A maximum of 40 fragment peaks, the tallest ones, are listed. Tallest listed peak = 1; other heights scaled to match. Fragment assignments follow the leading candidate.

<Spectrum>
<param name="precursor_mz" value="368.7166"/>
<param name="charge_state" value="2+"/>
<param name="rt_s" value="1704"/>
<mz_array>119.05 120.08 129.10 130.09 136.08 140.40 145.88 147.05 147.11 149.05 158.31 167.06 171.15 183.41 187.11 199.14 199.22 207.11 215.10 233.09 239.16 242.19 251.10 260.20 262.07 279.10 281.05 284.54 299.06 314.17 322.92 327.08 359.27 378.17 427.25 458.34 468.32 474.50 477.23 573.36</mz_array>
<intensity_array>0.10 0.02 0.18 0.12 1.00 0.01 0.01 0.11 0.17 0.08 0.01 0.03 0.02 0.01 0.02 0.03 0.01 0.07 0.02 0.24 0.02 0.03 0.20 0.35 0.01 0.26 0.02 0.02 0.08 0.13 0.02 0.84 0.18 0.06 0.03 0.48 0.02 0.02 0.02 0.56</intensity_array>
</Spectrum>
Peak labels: 136.08 (immonium Y); 573.36 (y(5)); 458.34 (y(4)); 260.20 (y(2)); 279.10 (b(2)); 251.10 (a(2)); 129.10 (y(1)-H2O); 359.27 (y(3)); 147.11 (y(1)); 314.17 (internal DVV); 130.09 (y(1)-NH3); 378.17 (b(3)); 199.14 (internal VV); 427.25 (internal DVVL); 242.19 (y(2)-H2O); 477.23 (b(4)); 171.15 (internal VV-CO); 215.10 (internal DV); 187.11 (internal DV-CO)
Assignment: YDVVLK
Probability: 98%
Other candidates: none in contention
Formula: C35H57N7O10 | Error: +2.7 ppm | Bonds covered: 5 of 5 | Taxon: Homo sapiens | Residues the ladder does not order: none

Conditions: Organism: Homo sapiens. Digestion: trypsin. Tandem mass spectra were obtained by HCD.